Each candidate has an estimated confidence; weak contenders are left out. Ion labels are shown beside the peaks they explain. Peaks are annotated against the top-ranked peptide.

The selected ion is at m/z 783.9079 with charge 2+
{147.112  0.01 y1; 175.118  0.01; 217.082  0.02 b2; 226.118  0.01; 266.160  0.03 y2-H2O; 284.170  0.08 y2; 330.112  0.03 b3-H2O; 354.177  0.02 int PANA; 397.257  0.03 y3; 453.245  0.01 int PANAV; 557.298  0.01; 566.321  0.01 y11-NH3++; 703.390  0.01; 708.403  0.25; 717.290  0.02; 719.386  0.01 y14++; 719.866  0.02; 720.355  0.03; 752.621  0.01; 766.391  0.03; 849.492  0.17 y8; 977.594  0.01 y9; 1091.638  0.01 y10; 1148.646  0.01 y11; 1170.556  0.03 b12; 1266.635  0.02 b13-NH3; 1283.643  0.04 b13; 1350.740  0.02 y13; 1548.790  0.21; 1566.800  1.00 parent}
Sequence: ESMAGNKPANAVLHK
Conf.: very strong, 99%
Not ruled out: none
Chemical formula: C66H111N21O21S | Theoretical neutral mass: 1565.7984 Da | Mass error: +1.8 ppm | Cleavages seen: 9 of 14 | Taxon: Homo sapiens | Residues whose order the peaks leave open: M3-A4, P8-V12

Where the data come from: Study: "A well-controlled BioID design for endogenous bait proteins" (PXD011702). Sample origin: Homo sapiens. HCT116 cells, doxorubicin 1 µM and biotin 50 µM for 24 h, RIPA lysis, streptavidin bead enrichment of biotinylated proteins, on-bead trypsin digestion, label-free LC-MS/MS on Q Exactive (HCD). The sample: strain: HCT116; material: cells; treatment: doxorubicin and biotin; dose: doxorubicin 1 µM; biotin 50 µM; time: 24 h; medium: McCoy's 5A with dialyzed FBS; extract: streptavidin enrichment of biotinylated proteins. Proteolysis was carried out with trypsin. Spectra from Q Exactive. The software merged each recognised isotope cluster into one peak at charge 1.